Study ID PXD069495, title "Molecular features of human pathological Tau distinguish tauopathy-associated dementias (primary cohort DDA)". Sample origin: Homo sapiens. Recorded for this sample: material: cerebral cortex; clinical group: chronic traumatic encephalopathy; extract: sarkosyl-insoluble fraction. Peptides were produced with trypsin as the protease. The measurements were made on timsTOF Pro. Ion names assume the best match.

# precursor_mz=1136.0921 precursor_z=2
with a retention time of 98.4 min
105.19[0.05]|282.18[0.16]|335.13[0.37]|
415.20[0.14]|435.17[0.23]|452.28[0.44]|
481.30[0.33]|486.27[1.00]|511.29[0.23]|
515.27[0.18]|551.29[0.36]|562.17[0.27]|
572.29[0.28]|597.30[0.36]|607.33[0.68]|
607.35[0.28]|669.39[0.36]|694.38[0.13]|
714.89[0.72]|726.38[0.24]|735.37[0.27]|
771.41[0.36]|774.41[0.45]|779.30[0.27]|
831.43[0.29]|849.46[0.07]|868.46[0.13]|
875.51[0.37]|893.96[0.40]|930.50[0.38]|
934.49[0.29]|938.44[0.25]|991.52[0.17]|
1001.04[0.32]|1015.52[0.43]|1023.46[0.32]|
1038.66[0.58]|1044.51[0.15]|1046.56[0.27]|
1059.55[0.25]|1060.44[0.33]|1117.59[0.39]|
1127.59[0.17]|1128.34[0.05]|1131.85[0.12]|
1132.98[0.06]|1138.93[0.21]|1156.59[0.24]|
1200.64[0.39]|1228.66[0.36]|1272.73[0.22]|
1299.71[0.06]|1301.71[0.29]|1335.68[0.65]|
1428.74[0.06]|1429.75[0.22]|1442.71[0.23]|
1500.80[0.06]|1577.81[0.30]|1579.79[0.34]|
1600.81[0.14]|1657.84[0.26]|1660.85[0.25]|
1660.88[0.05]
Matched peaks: 486.27 (b4) | 515.27 (C[Propionamide]LVQ internal) | 597.30 (b5-NH3) | 607.35 (y5) | 694.38 (y6) | 714.89 (y13++) | 831.43 (y7) | 930.50 (y8) | 934.49 (y18-NH3++) | 1127.59 (prec-NH3++) | 1156.59 (b11) | 1228.66 (y11) | 1299.71 (y12) | 1428.74 (y13) | 1577.81 (b15) | 1600.81 (y15) | 1657.84 (y16)
Peptide: VC[Propionamide]LVQGTAEALNAVHSFIAEK - 99%
Modifications: propionamide on C2
Molecular formula: C100H163N27O31S
Mass error: -1.4 ppm
Protein match: RNA-binding protein Nova-2 (NOVA2, Q9UNW9)
Neutral mass: 2270.170 Da
Residues whose order the peaks leave open: V1-V4, T7-A8, N12-A13, F17-K21